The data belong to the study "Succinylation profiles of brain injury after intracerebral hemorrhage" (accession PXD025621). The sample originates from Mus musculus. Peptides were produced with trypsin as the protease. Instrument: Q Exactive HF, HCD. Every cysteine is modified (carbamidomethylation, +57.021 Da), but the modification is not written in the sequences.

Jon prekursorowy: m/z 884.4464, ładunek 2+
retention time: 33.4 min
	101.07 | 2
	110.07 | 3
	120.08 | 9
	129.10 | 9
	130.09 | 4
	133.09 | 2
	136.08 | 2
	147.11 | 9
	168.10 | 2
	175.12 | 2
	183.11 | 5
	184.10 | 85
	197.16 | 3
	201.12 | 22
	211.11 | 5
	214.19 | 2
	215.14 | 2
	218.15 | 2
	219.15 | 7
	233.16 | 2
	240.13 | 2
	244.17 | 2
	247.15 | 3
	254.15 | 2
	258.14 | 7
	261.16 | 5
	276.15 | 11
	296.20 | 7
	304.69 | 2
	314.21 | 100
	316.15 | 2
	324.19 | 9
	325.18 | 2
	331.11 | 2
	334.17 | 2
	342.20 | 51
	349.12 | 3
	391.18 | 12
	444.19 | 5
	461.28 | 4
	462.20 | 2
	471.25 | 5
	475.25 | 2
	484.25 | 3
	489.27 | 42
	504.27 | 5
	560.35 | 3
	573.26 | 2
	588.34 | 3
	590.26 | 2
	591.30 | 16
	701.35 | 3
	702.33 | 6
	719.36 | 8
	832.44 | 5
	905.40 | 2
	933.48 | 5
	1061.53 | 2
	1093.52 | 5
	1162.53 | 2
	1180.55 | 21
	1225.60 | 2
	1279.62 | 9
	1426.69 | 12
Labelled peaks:
147.11,y1
276.15,y2
391.18,y3
504.27,y4
591.30,y5
719.36,y6
832.44,y7
933.48,y8
1093.52,y9
1180.55,y10
1279.62,y11
1426.69,y12
342.20,b2
489.27,b3
588.34,b4
129.10,y1-18
130.09,y1-17
258.14,y2-18
701.35,y6-18
702.33,y6-17
324.19,b2-18
471.25,b3-18
201.12,a1
314.21,a2
461.28,a3
560.35,a4
215.14,int(TI)
219.15,int(FV-28)
233.16,int(LF-28)
247.15,int(FV)
261.16,int(LF)
316.15,int(SID)
331.11,int(SCT-18)
334.17,int(FVS)
349.12,int(SCT)
462.20,int(SCTI)
101.07,immonium Q
120.08,immonium F
Match: K[Succinyl]LFVSCTIQSIDEK
Probability: 0.99
Mods: succinylation on K1 | Formula: C77H126N18O27S | Precursor error: +1.2 ppm | Cleavages seen: 12 of 13 | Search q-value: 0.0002 | Organism: Mus musculus | Stretches of unproven order: K1-L2